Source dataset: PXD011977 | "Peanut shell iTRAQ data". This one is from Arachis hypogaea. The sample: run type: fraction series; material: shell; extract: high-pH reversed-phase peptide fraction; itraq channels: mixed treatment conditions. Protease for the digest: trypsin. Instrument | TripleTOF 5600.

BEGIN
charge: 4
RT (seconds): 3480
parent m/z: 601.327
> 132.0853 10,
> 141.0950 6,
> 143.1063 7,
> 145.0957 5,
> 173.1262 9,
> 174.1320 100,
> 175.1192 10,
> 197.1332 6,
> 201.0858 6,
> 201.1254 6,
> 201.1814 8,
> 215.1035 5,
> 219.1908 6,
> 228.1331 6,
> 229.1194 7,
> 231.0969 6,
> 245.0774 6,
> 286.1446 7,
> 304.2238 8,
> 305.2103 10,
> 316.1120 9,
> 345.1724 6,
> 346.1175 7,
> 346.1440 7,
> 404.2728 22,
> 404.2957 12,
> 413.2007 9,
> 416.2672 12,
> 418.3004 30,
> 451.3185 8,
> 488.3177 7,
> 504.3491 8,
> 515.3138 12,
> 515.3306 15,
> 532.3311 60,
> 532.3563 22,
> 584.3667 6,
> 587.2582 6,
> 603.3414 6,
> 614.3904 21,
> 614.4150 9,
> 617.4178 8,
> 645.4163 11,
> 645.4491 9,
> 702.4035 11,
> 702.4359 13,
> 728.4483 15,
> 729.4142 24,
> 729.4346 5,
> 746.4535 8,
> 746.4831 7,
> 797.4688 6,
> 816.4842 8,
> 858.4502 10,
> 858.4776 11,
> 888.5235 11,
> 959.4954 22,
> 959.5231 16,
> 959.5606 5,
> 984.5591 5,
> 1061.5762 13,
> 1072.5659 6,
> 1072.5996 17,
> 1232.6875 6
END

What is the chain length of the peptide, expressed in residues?
Length: 19 residues.

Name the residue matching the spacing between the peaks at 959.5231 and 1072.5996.
Taking the difference yields 113.0765, in agreement with leucine or isoleucine (L/I), residue mass 113.0841.

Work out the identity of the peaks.
175.1192 → y1
416.2672 → y3
515.3306 → y4
614.3904 → y5
729.4346 → y6
858.4776 → y7
959.5231 → y8
1072.5996 → y9
418.3004 → b1
532.3311 → b2
645.4163 → b3
746.4831 → b4
1061.5762 → b7
515.3138 → b2-NH3
728.4483 → b4-H2O
504.3491 → a2
617.4178 → a3
316.1120 → internal-AED
305.2103 → cleaved tag

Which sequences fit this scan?
1. [iTRAQ8plex]-INITAEDLGVITEDVVQLR (0.99)